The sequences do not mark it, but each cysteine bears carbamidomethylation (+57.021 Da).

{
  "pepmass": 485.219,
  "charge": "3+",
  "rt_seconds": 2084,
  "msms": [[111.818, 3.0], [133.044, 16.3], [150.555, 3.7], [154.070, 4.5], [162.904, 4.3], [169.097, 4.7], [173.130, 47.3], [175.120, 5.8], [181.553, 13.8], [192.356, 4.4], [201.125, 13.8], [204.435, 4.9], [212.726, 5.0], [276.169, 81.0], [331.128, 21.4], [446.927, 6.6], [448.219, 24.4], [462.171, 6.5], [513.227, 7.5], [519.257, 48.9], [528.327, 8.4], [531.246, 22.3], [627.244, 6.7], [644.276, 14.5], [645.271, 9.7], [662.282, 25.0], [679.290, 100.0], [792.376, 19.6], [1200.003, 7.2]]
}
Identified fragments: 175.120 [y1] | 276.169 [y2] | 448.219 [y4] | 519.257 [y5] | 679.290 [y6] | 792.376 [y7] | 201.125 [b2] | 531.246 [b5] | 662.282 [b6] | 644.276 [b6-H2O] | 173.130 [a2] | 331.128 [int(TDN)] | 462.171 [int(TDNM)] | 133.044 [imm(C(cam))]
Leading candidate: TVTDNMLCAGDTR
Match confidence: very high
Modifications: only the fixed ones; Elemental formula: C56H96N18O23S2; Theoretical neutral mass: 1452.6337 Da; Protein match: Tissue-type plasminogen activator (PLAT, P00750); Protein positions: 485-497; Residues the ladder does not order: T1-V2, T3-N5, G10-D11

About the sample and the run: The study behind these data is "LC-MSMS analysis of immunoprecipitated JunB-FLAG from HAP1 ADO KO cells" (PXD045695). Sampled organism(s): Homo sapiens. The peptides come from proteins digested with trypsin. Acquisition: HCD on Orbitrap Eclipse.